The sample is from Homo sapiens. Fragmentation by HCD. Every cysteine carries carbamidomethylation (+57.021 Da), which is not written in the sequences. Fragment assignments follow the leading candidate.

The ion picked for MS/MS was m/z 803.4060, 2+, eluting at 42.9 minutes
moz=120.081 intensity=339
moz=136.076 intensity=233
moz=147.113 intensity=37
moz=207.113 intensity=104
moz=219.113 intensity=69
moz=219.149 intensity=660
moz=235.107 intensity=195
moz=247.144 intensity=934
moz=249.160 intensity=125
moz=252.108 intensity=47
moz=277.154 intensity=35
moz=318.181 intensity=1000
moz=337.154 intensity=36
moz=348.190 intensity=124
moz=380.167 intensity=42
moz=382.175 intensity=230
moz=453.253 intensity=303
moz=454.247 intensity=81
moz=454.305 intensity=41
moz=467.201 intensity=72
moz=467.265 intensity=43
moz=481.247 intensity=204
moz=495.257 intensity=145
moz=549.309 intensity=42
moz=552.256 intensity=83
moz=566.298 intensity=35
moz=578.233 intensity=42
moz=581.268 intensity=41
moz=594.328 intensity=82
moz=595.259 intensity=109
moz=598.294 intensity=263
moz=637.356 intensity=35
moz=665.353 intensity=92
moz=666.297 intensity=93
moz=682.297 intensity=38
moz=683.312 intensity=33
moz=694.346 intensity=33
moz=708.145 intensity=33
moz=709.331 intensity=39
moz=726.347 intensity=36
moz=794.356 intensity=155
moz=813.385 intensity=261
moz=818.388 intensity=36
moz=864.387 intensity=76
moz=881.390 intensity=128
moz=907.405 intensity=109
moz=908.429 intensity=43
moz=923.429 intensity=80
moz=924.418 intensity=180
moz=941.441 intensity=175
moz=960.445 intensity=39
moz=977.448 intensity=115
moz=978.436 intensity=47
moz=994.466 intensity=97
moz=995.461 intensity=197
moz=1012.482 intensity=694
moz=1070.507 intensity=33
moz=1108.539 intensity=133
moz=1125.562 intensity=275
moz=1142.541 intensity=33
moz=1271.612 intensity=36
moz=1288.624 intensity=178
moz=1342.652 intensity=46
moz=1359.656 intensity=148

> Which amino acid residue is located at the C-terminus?
It is leucine or isoleucine (L/I).

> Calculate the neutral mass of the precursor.
It comes to 1604.797 Da, via (m/z − 1.00728) × 2.

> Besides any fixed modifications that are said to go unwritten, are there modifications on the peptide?
None.

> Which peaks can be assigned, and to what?
- y5, 598.294
- y6 +Q, 726.347
- y7 +S, 813.385
- y8 +Q, 941.441
- y9 +A, 1012.482
- y10 +I, 1125.562
- y11 +Y, 1288.624
- y12 +A, 1359.656
- b2 +VF, 247.144
- b3 +A, 318.181
- b4 +Y, 481.247
- b5 +I, 594.328
- b12²⁺, 694.346
- y5-NH3, 581.268
- y6-NH3, 709.331
- y8-H2O, 923.429
- y8-NH3, 924.418
- y9-H2O, 994.466
- y9-NH3, 995.461
- y10-NH3, 1108.539
- y11-NH3, 1271.612
- a2, 219.149
- AY-CO internal, 207.113
- FA internal, 219.113
- AY internal, 235.107
- YI-CO internal, 249.160
- HN internal, 252.108
- YI internal, 277.154
- AYI internal, 348.190
- QHN internal, 380.167
- FAY internal, 382.175
- SQHN internal, 467.201
- FAYI internal, 495.257
- F immonium, 120.081
- Y immonium, 136.076

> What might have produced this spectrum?
1. VFAYIAQSQHNQSL: confident

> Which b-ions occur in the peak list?
b2, b3, b4, b5 and b12.

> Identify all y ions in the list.
y5, y6, y7, y8, y9, y10, y11 and y12.

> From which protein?
Low density lipoprotein receptor adapter protein 1 (LDLRAP1, Q5SW96), residues 128 to 141.